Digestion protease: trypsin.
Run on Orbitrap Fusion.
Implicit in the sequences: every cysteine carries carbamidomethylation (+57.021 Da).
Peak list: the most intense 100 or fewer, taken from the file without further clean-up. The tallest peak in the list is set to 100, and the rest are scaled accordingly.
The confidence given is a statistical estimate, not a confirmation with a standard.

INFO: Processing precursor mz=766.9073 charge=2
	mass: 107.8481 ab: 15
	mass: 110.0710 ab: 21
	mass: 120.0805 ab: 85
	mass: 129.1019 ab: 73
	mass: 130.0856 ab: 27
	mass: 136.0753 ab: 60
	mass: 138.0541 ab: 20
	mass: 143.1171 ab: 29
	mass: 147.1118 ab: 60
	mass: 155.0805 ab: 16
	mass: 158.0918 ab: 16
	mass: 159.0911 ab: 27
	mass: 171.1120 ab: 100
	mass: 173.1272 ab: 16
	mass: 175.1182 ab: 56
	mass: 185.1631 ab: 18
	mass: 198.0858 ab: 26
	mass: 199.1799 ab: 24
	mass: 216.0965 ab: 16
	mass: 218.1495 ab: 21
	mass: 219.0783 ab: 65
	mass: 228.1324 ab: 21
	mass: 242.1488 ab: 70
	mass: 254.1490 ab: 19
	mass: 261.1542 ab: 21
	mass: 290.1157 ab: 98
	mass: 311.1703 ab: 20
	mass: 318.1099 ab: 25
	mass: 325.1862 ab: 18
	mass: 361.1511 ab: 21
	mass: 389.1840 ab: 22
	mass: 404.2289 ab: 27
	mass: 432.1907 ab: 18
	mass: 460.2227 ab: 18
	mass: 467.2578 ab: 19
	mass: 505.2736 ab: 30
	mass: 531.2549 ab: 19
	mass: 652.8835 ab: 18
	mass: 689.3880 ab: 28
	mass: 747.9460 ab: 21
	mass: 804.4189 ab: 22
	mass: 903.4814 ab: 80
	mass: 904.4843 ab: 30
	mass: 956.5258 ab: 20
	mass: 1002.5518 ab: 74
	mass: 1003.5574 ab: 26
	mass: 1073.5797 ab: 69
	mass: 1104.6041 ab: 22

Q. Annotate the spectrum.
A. y1-H2O = 129.1019; y1-NH3 = 130.0856; a2 = 143.1171; y1 = 147.1118; imm. W = 159.0911; b2 = 171.1120; y2 = 218.1495; AM[Oxidation] internal = 219.0783; b3 = 242.1488; AAM[Oxidation] internal = 290.1157; b4-CH4SO = 325.1862; AAM[Oxidation]A internal = 361.1511; b4 = 389.1840; y3 = 404.2289; b5 = 460.2227; b6-CH4SO = 467.2578; y4 = 505.2736; b6 = 531.2549; y6 = 689.3880; y7 = 804.4189; y8 = 903.4814; y8 iso1 = 904.4843; y9 = 1002.5518; y9 iso1 = 1003.5574; y10 = 1073.5797

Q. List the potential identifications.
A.
1. VAAM[Oxidation]AAVVDLATWAK - 99%

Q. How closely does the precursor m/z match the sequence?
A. Error -4.4 ppm vs. calculated m/z 766.9107.

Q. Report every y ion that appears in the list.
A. y1, y2, y3, y4, y6, y7, y8, y9 and y10.